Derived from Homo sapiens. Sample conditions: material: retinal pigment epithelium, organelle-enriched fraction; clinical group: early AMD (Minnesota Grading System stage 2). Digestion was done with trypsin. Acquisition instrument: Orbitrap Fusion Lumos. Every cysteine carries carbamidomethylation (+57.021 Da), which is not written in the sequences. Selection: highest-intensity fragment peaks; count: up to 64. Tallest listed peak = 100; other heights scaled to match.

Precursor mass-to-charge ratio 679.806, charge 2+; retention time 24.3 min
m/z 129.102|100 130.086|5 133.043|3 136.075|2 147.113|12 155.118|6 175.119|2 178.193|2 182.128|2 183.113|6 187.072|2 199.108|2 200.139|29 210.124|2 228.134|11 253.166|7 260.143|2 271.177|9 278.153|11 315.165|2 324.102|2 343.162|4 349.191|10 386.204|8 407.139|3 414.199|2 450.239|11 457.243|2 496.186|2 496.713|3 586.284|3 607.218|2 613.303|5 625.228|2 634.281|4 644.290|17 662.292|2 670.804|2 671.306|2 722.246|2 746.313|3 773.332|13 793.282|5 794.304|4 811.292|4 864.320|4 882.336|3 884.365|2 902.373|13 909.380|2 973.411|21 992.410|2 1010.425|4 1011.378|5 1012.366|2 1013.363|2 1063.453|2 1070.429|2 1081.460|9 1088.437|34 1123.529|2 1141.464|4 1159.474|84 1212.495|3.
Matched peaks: 129.10 is y1-H2O, 130.09 is y1-NH3, 133.04 is imm(C(cam)), 136.08 is imm(Y), 147.11 is y1, 182.13 is b2-H2O, 183.11 is b2-NH3, 187.07 is AD internal, 200.14 is b2, 253.17 is b3-H2O, 260.14 is y2-H2O, 271.18 is b3, 278.15 is y2, 315.17 is KAD internal, 324.10 is CY internal, 349.19 is y3, 386.20 is b4, 450.24 is y4, 457.24 is b5, 496.19 is CYTA internal, 496.71 is b9-H2O 2+, 586.28 is b6, 613.30 is y5, 644.29 is y11 2+, 670.80 is prec-H2O 2+, 671.31 is prec-H2O 2+ isotope, 746.31 is b7, 773.33 is y6, 884.37 is y7-H2O, 902.37 is y7, 909.38 is b8, 973.41 is y8, 992.41 is b9-H2O, 1010.43 is b9, 1063.45 is b10-H2O, 1070.43 is y9-H2O, 1081.46 is b10, 1088.44 is y9, 1141.46 is y10-H2O, 1159.47 is y10, 1212.50 is b11
Suggested sequence: AKADAECYTAMK (confidence 99%)
Modifications: only the fixed ones; Molecular formula: C56H91N15O20S2; Cleavages seen: 11 of 11; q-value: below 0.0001; Organism: Homo sapiens; Neutral mass: 1357.597 Da; Order not fixed by the main ion series: none